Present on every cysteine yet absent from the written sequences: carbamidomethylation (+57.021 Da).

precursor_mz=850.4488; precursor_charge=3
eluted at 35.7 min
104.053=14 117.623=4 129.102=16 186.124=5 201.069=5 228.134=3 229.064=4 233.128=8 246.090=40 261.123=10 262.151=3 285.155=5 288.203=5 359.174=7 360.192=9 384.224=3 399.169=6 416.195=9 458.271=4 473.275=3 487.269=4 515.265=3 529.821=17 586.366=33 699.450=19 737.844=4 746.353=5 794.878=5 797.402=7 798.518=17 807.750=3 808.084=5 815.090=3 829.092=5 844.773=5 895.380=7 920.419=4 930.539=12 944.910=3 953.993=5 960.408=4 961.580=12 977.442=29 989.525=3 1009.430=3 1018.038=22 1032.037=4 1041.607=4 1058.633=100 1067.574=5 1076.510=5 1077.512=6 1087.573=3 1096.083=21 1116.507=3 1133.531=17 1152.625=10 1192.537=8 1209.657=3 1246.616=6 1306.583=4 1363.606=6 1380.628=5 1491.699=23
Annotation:
586.366 y5
699.450 y6 +L
798.518 y7 +V
961.580 y8 +Y
1058.633 y9 +P
529.821 y9++
989.525 y17++
1018.038 y18++ +G
1067.574 y19++ +V
1096.083 y20++ +G
1152.625 y21++ +L
246.090 b2 +MN
359.174 b3 +L
416.195 b4 +G
515.265 b5 +V
1077.512 b10
1192.537 b11 +D
1306.583 b12 +N
1363.606 b13 +G
1491.699 b14 +K
746.353 b14++
794.878 b15++ +P
129.102 y1-H2O
1041.607 y9-NH3
1087.573 y20-NH3++
229.064 b2-NH3
399.169 b4-NH3
737.844 b14-NH3++
487.269 a5
844.773 parent-NH3+++
186.124 int(GK)
228.134 int(NL)
233.128 int(PY-CO)
261.123 int(PY)
285.155 int(NLG)
360.192 int(PYV)
384.224 int(NLGV)
473.275 int(PYVL)
104.053 imm M
Call: MNLGVGAYRDDNGKPYVLPSVRK 99%
Modified residues: none; Error: +1.0 ppm; Matched intensity: 76%; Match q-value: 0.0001; Source protein: Aspartate aminotransferase, mitochondrial (GOT2, P00505); Protein positions: 60-82; Observed mass: 2548.325 Da; Order not shown by the fragments: M1-N2, A7-D10, P19-K23

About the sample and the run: Organism of origin: Homo sapiens. Sample details: material: right atrium biopsy; clinical group: mitral valve regurgitation; fraction: 5. The sample was digested using trypsin. Precursors were fragmented using HCD; instrument: Q Exactive.